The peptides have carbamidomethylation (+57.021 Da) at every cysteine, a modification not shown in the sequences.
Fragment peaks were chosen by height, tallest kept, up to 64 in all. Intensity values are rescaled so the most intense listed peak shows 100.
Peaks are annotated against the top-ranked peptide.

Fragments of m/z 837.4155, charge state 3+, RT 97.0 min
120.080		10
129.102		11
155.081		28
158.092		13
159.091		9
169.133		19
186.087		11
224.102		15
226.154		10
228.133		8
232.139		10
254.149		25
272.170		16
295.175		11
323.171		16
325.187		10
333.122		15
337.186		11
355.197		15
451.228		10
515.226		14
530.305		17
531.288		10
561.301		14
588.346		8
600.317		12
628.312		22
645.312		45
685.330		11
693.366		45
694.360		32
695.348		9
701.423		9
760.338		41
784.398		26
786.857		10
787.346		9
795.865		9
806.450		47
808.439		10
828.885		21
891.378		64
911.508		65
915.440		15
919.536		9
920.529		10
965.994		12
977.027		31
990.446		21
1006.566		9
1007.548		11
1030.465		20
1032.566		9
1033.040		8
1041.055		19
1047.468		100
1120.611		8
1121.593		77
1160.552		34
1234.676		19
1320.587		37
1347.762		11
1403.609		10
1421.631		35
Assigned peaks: 232.139 [y2 +GR], 530.305 [y5 +ALN], 693.366 [y6 +Y], 806.450 [y7 +I], 919.536 [y8 +I], 1006.566 [y9 +S], 1121.593 [y10 +N[Deamidated]], 561.301 [y10 2+], 965.994 [y17 2+], 186.087 [b2 +NA], 333.122 [b3 +M[Oxidation]], 787.346 [b14-NH3 2+], 158.092 [a2], 120.080 [immonium F]
Likeliest peptide: NAM[Oxidation]FVPHYNLNAN[Deamidated]SIIYALNGR at M+1
Certainty: 0.75
Not ruled out: NAM[Oxidation]FVPHYNLN[Deamidated]ANSIIYALNGR at M+1 (0.10)
Observed mass: 2509.225 Da (M+1 peak)

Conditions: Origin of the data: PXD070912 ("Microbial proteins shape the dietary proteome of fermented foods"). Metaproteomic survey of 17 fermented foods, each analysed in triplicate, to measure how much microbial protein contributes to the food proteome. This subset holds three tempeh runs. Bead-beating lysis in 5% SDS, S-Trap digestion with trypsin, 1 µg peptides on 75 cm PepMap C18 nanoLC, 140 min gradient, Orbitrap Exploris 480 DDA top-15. Enzymatic digestion was performed using trypsin. Instrument = Orbitrap Exploris 480; fragmentation = HCD.